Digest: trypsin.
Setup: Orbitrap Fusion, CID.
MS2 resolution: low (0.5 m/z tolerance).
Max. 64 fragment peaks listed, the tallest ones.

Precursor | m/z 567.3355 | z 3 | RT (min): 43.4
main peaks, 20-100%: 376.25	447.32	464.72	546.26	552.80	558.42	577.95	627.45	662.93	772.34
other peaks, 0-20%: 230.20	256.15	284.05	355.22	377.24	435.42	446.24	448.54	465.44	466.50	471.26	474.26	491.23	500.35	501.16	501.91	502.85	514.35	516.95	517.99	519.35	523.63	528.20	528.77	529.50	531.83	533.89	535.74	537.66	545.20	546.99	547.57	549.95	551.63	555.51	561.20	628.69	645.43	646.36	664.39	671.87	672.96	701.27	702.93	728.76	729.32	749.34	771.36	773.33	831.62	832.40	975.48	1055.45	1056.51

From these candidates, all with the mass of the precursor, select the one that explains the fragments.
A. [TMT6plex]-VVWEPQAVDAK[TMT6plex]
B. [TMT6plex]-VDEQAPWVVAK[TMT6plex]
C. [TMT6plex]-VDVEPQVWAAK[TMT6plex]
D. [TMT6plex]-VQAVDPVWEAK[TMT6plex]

Answer: B
b and y ions matched to peaks: 2 for A, 11 for B, 6 for C and 5 for D.

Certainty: 0.99
Labelled peaks: 376.25: y1 | 377.24: y1 isotope | 435.42: b6++ | 447.32: y2 | 464.72: y6++ | 500.35: y7++ | 528.20: b7++ | 545.20: a3 | 546.26: y3 | 561.20: prec-H2O+++ | 577.95: b8++ | 627.45: b9++ | 645.43: y4 | 662.93: b10++ | 701.27: b4 | 772.34: b5 | 773.33: b5 isotope | 831.62: y5 | 1055.45: b7 | 1056.51: b7 isotope